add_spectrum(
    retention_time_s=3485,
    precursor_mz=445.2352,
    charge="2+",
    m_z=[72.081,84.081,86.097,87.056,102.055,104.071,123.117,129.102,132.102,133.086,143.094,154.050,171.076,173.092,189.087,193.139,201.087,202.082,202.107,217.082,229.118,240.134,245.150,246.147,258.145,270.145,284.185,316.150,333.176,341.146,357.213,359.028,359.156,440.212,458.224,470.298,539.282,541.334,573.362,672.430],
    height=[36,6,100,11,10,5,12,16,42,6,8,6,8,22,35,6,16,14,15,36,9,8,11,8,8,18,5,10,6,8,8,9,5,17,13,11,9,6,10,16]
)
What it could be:
* AEGTVVSNL | 99%
Modified residues: none; Chemical formula: C37H64N10O15; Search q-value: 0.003; Precursor neutral mass: 888.456 Da
Ions assigned: 72.081 [imm(V)] | 86.097 [imm(L/I)] | 87.056 [imm(N)] | 102.055 [imm(E)] | 132.102 [y1] | 173.092 [a2] | 201.087 [b2] | 202.082 [internal-SN] | 229.118 [y2-NH3] | 240.134 [internal-GTV-H2O] | 246.147 [y2] | 258.145 [internal-GTV] | 316.150 [y3-NH3] | 333.176 [y3] | 341.146 [b4-H2O] | 357.213 [internal-GTVV] | 359.156 [b4] | 440.212 [b5-H2O] | 458.224 [b5] | 539.282 [b6-H2O]

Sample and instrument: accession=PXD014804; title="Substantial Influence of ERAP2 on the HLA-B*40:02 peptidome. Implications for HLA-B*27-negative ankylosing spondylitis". Species of origin: Homo sapiens. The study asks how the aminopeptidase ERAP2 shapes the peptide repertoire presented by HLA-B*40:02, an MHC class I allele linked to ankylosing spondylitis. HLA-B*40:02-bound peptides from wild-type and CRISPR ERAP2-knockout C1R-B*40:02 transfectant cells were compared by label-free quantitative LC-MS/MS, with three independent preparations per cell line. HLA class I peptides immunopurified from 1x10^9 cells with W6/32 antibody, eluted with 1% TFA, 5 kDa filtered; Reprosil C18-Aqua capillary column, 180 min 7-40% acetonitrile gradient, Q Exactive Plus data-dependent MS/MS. Which protease was used? None; the peptides were measured undigested. How were the ions fragmented? By HCD.